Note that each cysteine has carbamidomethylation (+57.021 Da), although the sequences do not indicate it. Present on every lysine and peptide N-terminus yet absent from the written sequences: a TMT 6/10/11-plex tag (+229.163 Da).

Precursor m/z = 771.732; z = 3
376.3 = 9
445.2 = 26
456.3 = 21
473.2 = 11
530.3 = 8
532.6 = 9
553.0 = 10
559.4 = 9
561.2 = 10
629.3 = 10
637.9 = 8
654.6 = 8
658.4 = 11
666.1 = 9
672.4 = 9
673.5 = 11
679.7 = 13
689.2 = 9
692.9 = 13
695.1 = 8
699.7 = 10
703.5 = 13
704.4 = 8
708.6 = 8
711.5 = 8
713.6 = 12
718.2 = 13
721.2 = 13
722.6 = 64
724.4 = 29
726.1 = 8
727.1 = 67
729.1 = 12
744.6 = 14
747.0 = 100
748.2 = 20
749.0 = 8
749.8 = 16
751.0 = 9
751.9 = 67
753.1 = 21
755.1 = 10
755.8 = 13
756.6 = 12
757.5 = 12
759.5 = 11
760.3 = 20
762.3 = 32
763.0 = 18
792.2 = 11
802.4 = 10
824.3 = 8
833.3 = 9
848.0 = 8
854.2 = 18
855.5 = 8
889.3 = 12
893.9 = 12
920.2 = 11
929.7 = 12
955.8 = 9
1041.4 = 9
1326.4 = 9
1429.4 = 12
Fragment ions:
| m/z | ion |
|---|---|
| 445.2 | y9++ |
| 456.3 | y4 |
| 679.7 | y13++ |
| 929.7 | b16++ |
| 893.9 | b15++ |
| 889.3 | y9 |
| 658.4 | b4 |
| 561.2 | b3 |
| 629.3 | b10++ |
| 530.3 | y11-H3PO4++ |
Candidate: PFSPPVTSNTS[Phospho]PPPAAPLAR (0.85)
Share of listed intensity explained: 13%
Cleavages seen: 7 of 19
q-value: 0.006
Protein match: F-BAR domain only protein 2 (FCHO2, Q0JRZ9)
Location: 486-505
Organism: Homo sapiens
Observed mass: 2312.174 Da
Order not fixed by the main ion series: P1-S3, P5-T7, S8-T10, P12-A15, P17-R20

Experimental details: Taxonomy: Homo sapiens. Conditions of this sample: strain: HEK293T; material: cells; extract: phosphopeptide enrichment (Fe-NTA); fraction: 1. Digestion enzyme: trypsin. Note that the data were acquired on Orbitrap Fusion Lumos with CID fragmentation. Fragment masses are of low resolution, good to about 0.5 m/z.